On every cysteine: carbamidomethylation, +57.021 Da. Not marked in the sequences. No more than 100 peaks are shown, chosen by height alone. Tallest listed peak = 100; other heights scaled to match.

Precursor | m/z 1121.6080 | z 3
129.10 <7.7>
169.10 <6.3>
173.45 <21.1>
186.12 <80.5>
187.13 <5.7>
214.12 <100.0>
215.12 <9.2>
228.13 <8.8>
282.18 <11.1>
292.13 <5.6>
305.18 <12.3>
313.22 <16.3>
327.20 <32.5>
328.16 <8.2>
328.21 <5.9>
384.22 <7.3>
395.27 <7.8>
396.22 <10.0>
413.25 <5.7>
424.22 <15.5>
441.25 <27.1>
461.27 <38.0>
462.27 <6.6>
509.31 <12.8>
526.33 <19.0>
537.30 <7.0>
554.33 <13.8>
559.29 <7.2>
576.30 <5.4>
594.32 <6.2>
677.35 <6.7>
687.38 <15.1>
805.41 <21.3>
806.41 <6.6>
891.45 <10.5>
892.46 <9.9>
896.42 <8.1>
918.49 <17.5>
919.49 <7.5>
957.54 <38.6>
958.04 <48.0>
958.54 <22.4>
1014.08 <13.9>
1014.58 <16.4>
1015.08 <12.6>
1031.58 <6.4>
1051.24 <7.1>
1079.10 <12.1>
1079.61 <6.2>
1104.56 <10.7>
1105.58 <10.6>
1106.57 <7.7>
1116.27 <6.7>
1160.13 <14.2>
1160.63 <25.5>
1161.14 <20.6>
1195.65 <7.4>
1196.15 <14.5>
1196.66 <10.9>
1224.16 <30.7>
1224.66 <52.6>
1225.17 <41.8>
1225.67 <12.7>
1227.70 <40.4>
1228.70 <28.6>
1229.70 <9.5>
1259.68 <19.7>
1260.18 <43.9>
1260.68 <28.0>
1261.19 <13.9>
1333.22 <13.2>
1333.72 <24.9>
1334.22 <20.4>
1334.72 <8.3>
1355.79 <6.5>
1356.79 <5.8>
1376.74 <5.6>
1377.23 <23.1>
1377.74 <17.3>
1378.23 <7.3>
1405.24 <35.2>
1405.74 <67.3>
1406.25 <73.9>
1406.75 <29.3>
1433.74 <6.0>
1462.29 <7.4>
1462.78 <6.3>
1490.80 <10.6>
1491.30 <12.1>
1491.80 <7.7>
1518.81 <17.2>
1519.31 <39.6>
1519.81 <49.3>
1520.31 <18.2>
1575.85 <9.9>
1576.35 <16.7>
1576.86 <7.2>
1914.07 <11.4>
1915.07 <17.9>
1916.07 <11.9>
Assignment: NVIGGIGSFAGAYELPLGYQKPVILGATDGVGTK
Match probability: 99%
Modified residues: none
Theoretical neutral mass: 3361.7922 Da
Error: +3.0 ppm
Intensity explained: 83%
Bond coverage: 22 of 33
Source protein: Phosphoribosylformylglycinamidine cyclo-ligase (purM, A0AA86AKT1)
Species: Sulfurospirillum multivorans
Precursor neutral mass: 3361.802 Da
Stretches of unproven order: N1-V2, Y13-E14, P16-Q20, P22-V23, G26-A27, G30-V31, G32-K34
Ions assigned: 129.10 y1-18, 186.12 a2, 187.13 a2 13C, 214.12 b2, 215.12 b2 13C, 228.13 internal-IGG, 292.13 internal-YQ, 305.18 y3, 327.20 b3, 328.21 b3 13C, 384.22 b4, 413.25 a5, 424.22 b5-17, 441.25 b5, 461.27 y5, 462.27 y5 13C, 526.33 a6, 537.30 b6-17, 554.33 b6, 559.29 internal-PLGYQ, 576.30 y6, 594.32 b7-17, 677.35 y7, 687.38 internal-PLGYQK, 805.41 y9, 806.41 y9 13C, 918.49 y10, 919.49 y10 13C, 957.54 y19^2+, 958.04 y19^2+ 13C, 958.54 y19^2+ 13C2, 1014.08 y20^2+, 1014.58 y20^2+ 13C, 1015.08 y20^2+ 13C2, 1031.58 y11, 1160.13 y22^2+, 1160.63 y22^2+ 13C, 1161.14 y22^2+ 13C2, 1195.65 y23^2+, 1196.15 y23^2+ 13C, 1196.66 y23^2+ 13C2, 1224.16 y24^2+, 1224.66 y24^2+ 13C, 1225.17 y24^2+ 13C2, 1225.67 y24^2+ 13C3, 1227.70 y13, 1228.70 y13 13C, 1229.70 y13 13C2, 1259.68 y25^2+, 1260.18 y25^2+ 13C, 1260.68 y25^2+ 13C2, 1261.19 y25^2+ 13C3, 1333.22 y26^2+, 1333.72 y26^2+ 13C, 1334.22 y26^2+ 13C2, 1334.72 y26^2+ 13C3, 1355.79 y14, 1356.79 y14 13C, 1376.74 y27^2+, 1405.24 y28^2+, 1405.74 y28^2+ 13C, 1406.25 y28^2+ 13C2, 1406.75 y28^2+ 13C3, 1518.81 y31^2+, 1519.31 y31^2+ 13C, 1519.81 y31^2+ 13C2, 1520.31 y31^2+ 13C3, 1914.07 y19, 1915.07 y19 13C, 1916.07 y19 13C2

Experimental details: Species listed for the study: Sulfurospirillum multivorans and Sulfurospirillum cavolei NBRC 109482. Recorded for this sample: material: cells; extract: crude extract, short SDS gel cleanup. Cleaved with trypsin. Acquisition: HCD on Orbitrap Fusion.